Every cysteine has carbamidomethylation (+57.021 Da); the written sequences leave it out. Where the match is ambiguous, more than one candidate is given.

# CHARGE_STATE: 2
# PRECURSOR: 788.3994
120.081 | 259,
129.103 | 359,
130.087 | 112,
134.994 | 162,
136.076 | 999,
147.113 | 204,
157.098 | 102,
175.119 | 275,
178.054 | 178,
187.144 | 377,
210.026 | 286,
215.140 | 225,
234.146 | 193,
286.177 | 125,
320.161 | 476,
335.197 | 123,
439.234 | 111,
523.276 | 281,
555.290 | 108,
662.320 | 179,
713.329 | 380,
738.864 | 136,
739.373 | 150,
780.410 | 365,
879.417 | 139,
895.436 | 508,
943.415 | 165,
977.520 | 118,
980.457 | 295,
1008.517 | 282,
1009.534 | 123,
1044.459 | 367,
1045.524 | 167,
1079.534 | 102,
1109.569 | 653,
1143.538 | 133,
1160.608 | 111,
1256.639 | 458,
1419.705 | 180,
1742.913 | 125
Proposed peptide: VGYFTLDKESTTSK
Assignment confidence: very high
Runners-up: none found
Mods: none
Theoretical neutral mass: 1574.7828 Da
Mass error: +0.9 ppm
Matched intensity: 63%
Cleavages seen: 11 of 13
Protein: Glutamine--tRNA ligase (GLN4, P13188)
Protein's organism: Saccharomyces cerevisiae
Annotated peaks:
m/z 120.08: immonium F
m/z 129.10: a2
m/z 130.09: y1-NH3
m/z 136.08: immonium Y
m/z 147.11: y1
m/z 157.10: b2
m/z 187.14: TL-CO internal
m/z 215.14: TL internal
m/z 234.15: y2
m/z 320.16: b3
m/z 335.20: y3
m/z 523.28: y5
m/z 555.29: y10++
m/z 738.86: y13++
m/z 780.41: y7
m/z 895.44: y8
m/z 1008.52: y9
m/z 1109.57: y10
m/z 1256.64: y11
m/z 1419.71: y12

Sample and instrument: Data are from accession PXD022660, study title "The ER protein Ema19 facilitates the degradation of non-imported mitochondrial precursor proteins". Species listed for the study: Chlamydomonas reinhardtii and Saccharomyces cerevisiae. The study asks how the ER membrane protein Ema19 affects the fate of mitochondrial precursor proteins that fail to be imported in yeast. Conditions of this sample: material: cell lysate; medium: full medium with 2% glucose; extract: GFP-Trap co-immunoprecipitation, on-bead tryptic digest. Protease used: trypsin. The instrument was Q Exactive HF. Peaks come from MaxQuant's processed lists, in which most multiply charged fragments are given as 1+.